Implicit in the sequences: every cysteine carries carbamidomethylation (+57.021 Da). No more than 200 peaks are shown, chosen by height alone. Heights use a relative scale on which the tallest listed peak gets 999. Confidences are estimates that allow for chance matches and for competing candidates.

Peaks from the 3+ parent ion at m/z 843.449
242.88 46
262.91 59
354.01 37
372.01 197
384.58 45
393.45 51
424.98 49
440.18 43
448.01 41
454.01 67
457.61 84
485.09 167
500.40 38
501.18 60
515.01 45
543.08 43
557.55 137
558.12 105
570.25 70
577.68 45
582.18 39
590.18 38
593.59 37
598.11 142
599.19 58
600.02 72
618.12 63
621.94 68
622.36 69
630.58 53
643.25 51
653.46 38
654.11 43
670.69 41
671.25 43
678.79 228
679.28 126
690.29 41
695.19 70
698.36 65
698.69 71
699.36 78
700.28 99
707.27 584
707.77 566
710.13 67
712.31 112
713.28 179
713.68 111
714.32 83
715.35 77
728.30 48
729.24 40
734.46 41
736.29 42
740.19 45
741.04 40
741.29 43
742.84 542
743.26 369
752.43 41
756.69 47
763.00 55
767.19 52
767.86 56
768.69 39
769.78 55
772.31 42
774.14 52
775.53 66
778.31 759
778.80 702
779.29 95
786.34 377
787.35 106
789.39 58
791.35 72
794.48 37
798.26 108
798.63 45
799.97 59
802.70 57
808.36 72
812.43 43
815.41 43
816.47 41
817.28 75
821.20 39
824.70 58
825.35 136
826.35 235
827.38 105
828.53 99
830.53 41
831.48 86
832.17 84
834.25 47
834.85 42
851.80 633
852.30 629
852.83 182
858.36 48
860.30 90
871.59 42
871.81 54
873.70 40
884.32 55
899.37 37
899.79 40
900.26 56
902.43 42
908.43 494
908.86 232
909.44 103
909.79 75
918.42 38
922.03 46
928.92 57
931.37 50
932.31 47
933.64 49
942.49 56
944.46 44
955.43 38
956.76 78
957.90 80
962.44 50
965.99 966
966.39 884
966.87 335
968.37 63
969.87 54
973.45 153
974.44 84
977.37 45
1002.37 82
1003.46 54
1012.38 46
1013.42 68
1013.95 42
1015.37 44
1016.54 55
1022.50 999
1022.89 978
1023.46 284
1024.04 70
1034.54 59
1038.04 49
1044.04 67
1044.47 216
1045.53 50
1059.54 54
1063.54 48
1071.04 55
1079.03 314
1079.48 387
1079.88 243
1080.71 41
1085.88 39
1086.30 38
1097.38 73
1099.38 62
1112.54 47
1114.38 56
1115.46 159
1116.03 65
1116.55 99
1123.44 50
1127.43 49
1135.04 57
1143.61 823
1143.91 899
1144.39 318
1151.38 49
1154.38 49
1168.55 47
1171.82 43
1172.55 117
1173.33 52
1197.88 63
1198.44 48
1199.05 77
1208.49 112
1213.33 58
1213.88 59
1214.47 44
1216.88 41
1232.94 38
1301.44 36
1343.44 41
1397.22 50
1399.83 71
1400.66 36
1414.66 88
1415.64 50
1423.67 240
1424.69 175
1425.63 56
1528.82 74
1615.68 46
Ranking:
1) LEEIIDIFAAGNGASIKPGTQIDR	secure
Cleavages seen: 13 of 23 | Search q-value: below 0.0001
Identified fragments: 372.01: b3, 485.09: b4, 598.11: b5, 599.19: b5 M+1, 678.79: y13^2, 707.27: y14^2, 713.28: b6, 742.84: y15^2, 778.31: y16^2, 786.34: y7, 787.35: y7 M+1, 826.35: b7, 827.38: b7 M+1, 851.80: y17^2, 908.43: y18^2, 965.99: y19^2, 973.45: b8, 974.44: b8 M+1, 1022.50: y20^2, 1044.47: b9, 1045.53: b9 M+1, 1079.48: y21^2, 1115.46: b10, 1143.91: y22^2, 1172.55: b11, 1208.49: y23^2, 1414.66: b14, 1415.64: b14 M+1

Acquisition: The sample is from Rhizobium cf. leguminosarum. Sample details: material: whole cell lysate; treatment: sulfoquinovose. Cleavage enzyme: trypsin. Data were collected with CID fragmentation on LTQ Orbitrap Elite. Fragment tolerance: 0.5 m/z.